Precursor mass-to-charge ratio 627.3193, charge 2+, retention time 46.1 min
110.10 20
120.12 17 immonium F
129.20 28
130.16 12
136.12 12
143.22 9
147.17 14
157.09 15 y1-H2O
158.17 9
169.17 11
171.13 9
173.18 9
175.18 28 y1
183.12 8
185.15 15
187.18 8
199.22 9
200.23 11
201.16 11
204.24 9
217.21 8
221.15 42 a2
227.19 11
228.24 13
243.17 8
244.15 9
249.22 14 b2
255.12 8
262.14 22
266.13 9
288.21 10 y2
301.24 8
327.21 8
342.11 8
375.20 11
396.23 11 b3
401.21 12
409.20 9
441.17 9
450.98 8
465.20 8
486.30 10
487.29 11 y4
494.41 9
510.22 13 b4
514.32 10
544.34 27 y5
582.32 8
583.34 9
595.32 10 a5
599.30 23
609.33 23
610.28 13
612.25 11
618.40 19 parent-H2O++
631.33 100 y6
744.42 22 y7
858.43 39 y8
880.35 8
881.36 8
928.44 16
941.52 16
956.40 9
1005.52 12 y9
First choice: TFM[Oxidation]NISGAQIR
Probability: 99%
PTMs: oxidation on M3; Monoisotopic mass: 1252.6234 Da; Error: +0.5 ppm; Bond coverage: 8 of 10; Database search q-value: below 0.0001

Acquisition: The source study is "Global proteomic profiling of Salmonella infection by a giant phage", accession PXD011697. The sample material stems from Salmonella phage SPN3US. Recorded for this sample: material: cells; medium: M9CA medium with glucose. Digest: trypsin. The spectra were recorded on Orbitrap Fusion Lumos. Fragment masses are of low resolution, good to about 0.5 m/z.